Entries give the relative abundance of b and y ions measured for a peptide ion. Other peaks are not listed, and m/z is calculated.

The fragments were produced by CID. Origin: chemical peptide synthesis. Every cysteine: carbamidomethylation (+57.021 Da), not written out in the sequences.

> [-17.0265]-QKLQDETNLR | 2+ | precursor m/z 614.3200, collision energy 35
175.119|3% (y1)
240.134|14% (b2)
288.203|16% (y2)
298.656|2% (b5²⁺)
316.672|2% (y5²⁺)
353.218|18% (b3)
402.246|11% (y3)
413.701|3% (b7²⁺)
438.215|3% (y7²⁺)
470.722|1% (b8²⁺)
481.277|13% (b4)
494.757|3% (y8²⁺)
503.294|36% (y4)
527.264|3% (b9²⁺)
558.804|6% (y9²⁺)
596.304|100% (b5)
632.336|43% (y5)
725.346|12% (b6)
747.363|73% (y6)
826.394|3% (b7)
875.422|32% (y7)
940.437|4% (b8)
988.506|29% (y8)
1053.521|6% (b9)

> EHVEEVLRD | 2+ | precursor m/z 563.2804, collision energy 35
267.109|29% (b2)
290.146|20% (y2)
366.177|26% (b3)
403.230|31% (y3)
495.220|11% (b4)
496.762|37% (b8²⁺)
498.759|31% (y8²⁺)
502.298|34% (y4)
624.262|9% (b5)
631.341|34% (y5)
723.331|11% (b6)
760.384|100% (y6)
836.415|6% (b7)
859.452|91% (y7)

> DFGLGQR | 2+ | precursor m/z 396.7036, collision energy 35
175.119|3% (y1)
263.103|42% (b2)
265.656|1% (y5²⁺)
303.178|4% (y2)
320.124|22% (b3)
339.190|6% (y6²⁺)
360.199|63% (y3)
433.208|27% (b4)
473.283|12% (y4)
490.230|3% (b5)
530.305|100% (y5)
618.288|1% (b6)

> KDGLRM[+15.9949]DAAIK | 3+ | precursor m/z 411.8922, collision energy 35
130.602|3% (y2²⁺)
147.113|6% (y1)
402.271|8% (y4)
416.703|1% (b7²⁺)
487.740|8% (b9²⁺)
495.774|24% (y9²⁺)
544.282|12% (b10²⁺)
553.287|100% (y10²⁺)

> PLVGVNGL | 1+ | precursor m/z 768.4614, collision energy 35
303.166|14% (y3)
310.213|16% (b3)
367.234|55% (b4)
402.235|2% (y4)
459.256|25% (y5)
466.302|100% (b5)
558.325|70% (y6)
580.345|62% (b6)
637.367|17% (b7)
671.409|7% (y7)

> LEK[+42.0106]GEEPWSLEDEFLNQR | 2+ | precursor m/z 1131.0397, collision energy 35
413.239|5% (b3)
417.220|7% (y3)
470.261|1% (b4)
530.305|9% (y4)
599.304|4% (b5)
677.373|14% (y5)
728.346|14% (b6)
767.370|1% (y12²⁺)
806.416|14% (y6)
921.442|20% (y7)
1009.976|29% (y16²⁺)
1011.478|14% (b8)
1050.485|28% (y8)
1074.498|2% (y17²⁺)
1098.510|8% (b9)
1163.569|16% (y9)
1211.594|11% (b10)
1250.601|29% (y10)
1340.637|9% (b11)
1436.680|4% (y11)
1455.664|8% (b12)
1533.733|100% (y12)
1584.706|9% (b13)
1662.776|17% (y13)
1731.775|6% (b14)
1791.818|3% (y14)
1844.859|7% (b15)
1848.840|10% (y15)
1958.902|2% (b16)

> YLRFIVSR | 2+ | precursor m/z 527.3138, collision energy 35
175.119|48% (y1)
237.655|1% (y4²⁺)
262.151|14% (y2)
277.155|14% (b2)
290.666|2% (b4²⁺)
311.190|3% (y5²⁺)
361.219|19% (y3)
389.240|14% (y6²⁺)
396.742|12% (b6²⁺)
433.256|32% (b3)
440.258|8% (b7²⁺)
445.782|12% (y7²⁺)
474.303|41% (y4)
580.324|9% (b4)
621.372|100% (y5)
693.408|25% (b5)
777.473|2% (y6)
792.477|52% (b6)
879.509|46% (b7)

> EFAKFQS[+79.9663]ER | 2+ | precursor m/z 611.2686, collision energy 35
175.119|19% (y1)
277.118|12% (b2)
304.162|100% (y2)
348.155|11% (b3)
376.192|2% (b6²⁺)
437.695|28% (y6²⁺)
459.691|10% (b7²⁺)
471.160|60% (y3)
473.213|55% (y7²⁺)
476.250|30% (b4)
524.213|5% (b8²⁺)
546.747|67% (y8²⁺)
599.219|25% (y4)
623.319|5% (b5)
746.287|90% (y5)
751.377|33% (b6)
874.382|14% (y6)
945.419|13% (y7)
1047.418|7% (b8)
1092.487|2% (y8)